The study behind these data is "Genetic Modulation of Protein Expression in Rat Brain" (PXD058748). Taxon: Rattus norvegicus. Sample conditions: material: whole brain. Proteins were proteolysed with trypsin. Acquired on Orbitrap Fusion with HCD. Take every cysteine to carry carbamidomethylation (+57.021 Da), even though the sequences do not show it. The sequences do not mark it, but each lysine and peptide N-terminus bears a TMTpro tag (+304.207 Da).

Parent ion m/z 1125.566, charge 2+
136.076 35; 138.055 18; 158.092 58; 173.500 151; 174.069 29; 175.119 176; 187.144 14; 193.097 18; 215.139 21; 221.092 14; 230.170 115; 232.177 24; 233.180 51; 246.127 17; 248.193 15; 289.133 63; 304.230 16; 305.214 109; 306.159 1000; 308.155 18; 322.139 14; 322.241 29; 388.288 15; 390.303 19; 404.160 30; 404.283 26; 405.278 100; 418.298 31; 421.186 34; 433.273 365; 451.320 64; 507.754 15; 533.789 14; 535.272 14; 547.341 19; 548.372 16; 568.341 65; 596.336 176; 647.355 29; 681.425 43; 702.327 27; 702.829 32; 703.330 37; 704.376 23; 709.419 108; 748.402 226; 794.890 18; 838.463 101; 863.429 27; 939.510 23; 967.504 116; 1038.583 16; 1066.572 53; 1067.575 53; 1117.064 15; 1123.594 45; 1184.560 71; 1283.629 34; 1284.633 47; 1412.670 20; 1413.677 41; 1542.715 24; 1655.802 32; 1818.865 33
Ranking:
- QYLEEVGYTDTILDMR (high)
Elemental formula: C93[13C]7H157N21[15N]2O33S
Share of listed intensity explained: 77%
Bond coverage: 13 of 15
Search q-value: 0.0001
Interpreted peaks:
136.076	imm Y
158.092	y1-NH3+
175.119	y1+
187.144	int TI-CO
193.097	int GY-CO
215.139	int TI
221.092	int GY
289.133	y2-NH3+
305.214	tag ion
306.159	y2+
322.139	int GYT
404.160	y3-NH3+
405.278	a1+
421.186	y3+
433.273	b1+
568.341	a2+
596.336	b2+
647.355	y5+
681.425	a3+
709.419	b3+
748.402	y6+
838.463	b4+
863.429	y7+
939.510	a5+
967.504	b5+
1038.583	a6+
1066.572	b6+
1067.575	b6+ isotope
1123.594	b7+
1184.560	y10+
1283.629	y11+
1284.633	y11+ isotope
1412.670	y12+